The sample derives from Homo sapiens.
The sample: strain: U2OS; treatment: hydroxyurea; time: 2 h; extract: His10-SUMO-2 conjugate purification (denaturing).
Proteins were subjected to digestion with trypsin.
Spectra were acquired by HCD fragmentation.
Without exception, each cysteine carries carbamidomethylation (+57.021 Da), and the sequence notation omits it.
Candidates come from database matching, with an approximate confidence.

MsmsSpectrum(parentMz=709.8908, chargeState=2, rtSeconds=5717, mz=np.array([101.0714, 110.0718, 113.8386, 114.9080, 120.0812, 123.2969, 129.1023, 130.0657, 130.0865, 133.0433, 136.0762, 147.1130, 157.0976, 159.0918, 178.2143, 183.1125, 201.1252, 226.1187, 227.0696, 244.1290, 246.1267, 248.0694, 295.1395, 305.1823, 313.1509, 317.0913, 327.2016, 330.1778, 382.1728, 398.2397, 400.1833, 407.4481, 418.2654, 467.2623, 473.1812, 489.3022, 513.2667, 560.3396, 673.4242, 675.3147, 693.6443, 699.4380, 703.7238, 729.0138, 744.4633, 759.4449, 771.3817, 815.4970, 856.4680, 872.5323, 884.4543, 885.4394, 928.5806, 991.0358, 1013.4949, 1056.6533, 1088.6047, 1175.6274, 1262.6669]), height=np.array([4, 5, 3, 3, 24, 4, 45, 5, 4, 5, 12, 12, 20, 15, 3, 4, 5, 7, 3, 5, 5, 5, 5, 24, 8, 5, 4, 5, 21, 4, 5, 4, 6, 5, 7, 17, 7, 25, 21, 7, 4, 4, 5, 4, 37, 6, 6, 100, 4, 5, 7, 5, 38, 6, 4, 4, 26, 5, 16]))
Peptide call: (+43.01)-LSSCIAAIAALSAK 99%
Mods: carbamylation on the N-terminus
Chemical formula: C60H107N17O20S
Calculated mass: 1417.7599 Da
Mass error: +5.0 ppm
Explained intensity: 67%
Source protein: Zinc finger protein 532 (ZNF532, Q9HCE3)
Protein's organism: Homo sapiens
Observed mass: 1417.767 Da
Assigned peaks: a1+ (129.1023), y1-NH3+ (130.0865), Imm-C(cam) (133.0433), y1+ (147.1130), b1+ (157.0976), y2-NH3+ (201.1252), b2-H2O+ (226.1187), b2+ (244.1290), internal SC (248.0694), y3+ (305.1823), b3-H2O+ (313.1509), internal AAIA (327.2016), y4+ (418.2654), b4-H2O+ (473.1812), y5+ (489.3022), y6+ (560.3396), y7+ (673.4242), b6+ (675.3147), y8+ (744.4633), y9+ (815.4970), y10+ (928.5806), y11+ (1088.6047), y12+ (1175.6274), y13+ (1262.6669)